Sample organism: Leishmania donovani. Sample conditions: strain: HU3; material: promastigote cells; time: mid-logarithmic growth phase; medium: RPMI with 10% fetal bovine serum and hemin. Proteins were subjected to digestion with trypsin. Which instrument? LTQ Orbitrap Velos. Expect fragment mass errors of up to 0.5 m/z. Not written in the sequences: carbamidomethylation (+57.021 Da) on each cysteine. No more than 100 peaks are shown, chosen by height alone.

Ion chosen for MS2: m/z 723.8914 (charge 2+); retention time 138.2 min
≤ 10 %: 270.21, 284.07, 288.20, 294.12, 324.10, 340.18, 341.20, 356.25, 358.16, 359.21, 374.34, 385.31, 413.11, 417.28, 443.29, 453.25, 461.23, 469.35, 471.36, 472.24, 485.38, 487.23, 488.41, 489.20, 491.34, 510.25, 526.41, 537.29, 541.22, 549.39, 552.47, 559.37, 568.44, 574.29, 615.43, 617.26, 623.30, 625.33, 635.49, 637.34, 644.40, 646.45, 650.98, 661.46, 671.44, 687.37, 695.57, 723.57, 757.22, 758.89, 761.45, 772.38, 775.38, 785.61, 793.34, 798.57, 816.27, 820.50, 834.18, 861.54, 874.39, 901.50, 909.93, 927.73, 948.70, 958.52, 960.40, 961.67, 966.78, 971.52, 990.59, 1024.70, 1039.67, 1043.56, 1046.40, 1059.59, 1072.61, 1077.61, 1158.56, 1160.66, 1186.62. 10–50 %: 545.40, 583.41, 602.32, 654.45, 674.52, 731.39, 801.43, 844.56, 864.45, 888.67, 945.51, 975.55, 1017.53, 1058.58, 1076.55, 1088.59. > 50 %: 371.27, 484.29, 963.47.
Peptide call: DAATAESFAVLPVR (confident, 99%)
Theoretical neutral mass: 1445.7514 Da
Precursor error: +11.6 ppm
Share of listed intensity explained: 56%
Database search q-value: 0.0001
Precursor neutral mass: 1445.768 Da
Order taken from the database: D1-T4, P12-R14
Explained peaks:
mz,ion
341.20,b4-H2O
359.21,b4
371.27,y3
484.29,y4
485.38,y4 isotope
541.22,b6-H2O
583.41,y5
654.45,y6
775.38,b8-H2O
793.34,b8
801.43,y7
864.45,b9
888.67,y8
945.51,b10-H2O
963.47,b10
1017.53,y9
1058.58,b11-H2O
1059.59,b11-H2O isotope
1076.55,b11
1077.61,b11 isotope
1088.59,y10